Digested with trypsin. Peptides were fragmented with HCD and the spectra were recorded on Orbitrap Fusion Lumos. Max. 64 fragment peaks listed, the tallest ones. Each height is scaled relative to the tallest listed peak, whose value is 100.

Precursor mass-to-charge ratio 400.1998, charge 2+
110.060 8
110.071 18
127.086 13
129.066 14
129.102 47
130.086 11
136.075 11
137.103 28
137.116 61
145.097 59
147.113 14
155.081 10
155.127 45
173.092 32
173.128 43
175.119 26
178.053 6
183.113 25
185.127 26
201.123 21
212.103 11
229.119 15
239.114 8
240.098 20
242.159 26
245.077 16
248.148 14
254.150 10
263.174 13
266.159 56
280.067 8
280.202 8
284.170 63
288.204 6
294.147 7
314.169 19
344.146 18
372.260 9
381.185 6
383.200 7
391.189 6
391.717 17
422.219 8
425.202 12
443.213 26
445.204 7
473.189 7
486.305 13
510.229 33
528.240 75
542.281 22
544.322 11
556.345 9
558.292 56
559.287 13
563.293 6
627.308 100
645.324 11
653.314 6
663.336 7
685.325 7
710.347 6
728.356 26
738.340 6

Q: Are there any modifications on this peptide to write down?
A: Yes, the peptide is modified: a heavy SILAC label on K7.

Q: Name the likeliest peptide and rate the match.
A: ATVEDEK(+8) 99%

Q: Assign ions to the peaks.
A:
* 137.116 = y1-H2O+
* 145.097 = a2+
* 155.081 = b2-H2O+
* 155.127 = y1+
* 173.092 = b2+
* 254.150 = b3-H2O+
* 266.159 = y2-H2O+
* 284.170 = y2+
* 344.146 = int. VED
* 381.185 = y3-H2O+
* 473.189 = int. VEDE
* 510.229 = y4-H2O+
* 528.240 = y4+
* 627.308 = y5+
* 710.347 = y6-H2O+
* 728.356 = y6+